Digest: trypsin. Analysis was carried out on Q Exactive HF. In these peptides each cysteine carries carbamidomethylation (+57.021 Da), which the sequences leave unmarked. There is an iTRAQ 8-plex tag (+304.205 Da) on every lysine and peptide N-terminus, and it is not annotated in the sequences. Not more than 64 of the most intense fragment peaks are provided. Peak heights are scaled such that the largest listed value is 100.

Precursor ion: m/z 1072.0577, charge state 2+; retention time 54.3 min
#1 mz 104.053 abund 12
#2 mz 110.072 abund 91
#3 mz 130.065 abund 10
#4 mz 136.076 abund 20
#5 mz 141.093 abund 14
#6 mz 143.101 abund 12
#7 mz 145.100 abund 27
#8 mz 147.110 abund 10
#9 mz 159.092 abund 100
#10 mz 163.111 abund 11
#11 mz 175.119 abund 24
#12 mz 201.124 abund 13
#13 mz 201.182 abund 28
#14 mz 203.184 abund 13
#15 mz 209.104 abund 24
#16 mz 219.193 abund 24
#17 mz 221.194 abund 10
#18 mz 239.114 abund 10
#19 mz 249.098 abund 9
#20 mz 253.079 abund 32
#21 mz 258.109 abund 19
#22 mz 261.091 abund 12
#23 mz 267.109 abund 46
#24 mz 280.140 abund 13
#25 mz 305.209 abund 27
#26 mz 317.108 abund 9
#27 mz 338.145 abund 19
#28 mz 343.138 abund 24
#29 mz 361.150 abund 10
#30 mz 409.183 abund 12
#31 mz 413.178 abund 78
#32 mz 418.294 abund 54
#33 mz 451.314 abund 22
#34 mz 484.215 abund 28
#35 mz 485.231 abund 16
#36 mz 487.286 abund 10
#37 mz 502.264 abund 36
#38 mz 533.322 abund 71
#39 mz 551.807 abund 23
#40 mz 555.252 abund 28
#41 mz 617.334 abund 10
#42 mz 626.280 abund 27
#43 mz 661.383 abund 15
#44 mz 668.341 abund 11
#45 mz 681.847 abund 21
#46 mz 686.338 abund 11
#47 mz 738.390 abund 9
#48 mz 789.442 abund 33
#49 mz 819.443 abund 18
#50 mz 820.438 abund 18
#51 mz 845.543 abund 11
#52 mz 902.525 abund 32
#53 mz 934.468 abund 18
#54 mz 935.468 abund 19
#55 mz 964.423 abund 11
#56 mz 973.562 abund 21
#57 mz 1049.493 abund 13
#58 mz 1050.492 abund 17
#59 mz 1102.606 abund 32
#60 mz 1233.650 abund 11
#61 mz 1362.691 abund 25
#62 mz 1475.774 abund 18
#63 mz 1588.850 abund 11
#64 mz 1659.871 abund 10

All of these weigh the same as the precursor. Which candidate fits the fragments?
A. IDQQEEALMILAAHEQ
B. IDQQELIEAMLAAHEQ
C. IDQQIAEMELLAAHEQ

Answer: C
Number of matched b and y ions: 12 for A, 11 for B and 15 for C.

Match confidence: secure
Marked peaks:
413.178	y3
484.215	y4
555.252	y5
668.341	y6
418.294	b1
533.322	b2
661.383	b3
789.442	b4
902.525	b5
973.562	b6
1102.606	b7
1233.650	b8
1362.691	b9
1475.774	b10
1588.850	b11
258.109	y2-H2O
209.104	AH internal
239.114	HE-CO internal
249.098	HE-H2O internal
261.091	EM internal
267.109	HE internal
280.140	AAH internal
338.145	AHE internal
409.183	AAHE internal
104.053	imm. M
110.072	imm. H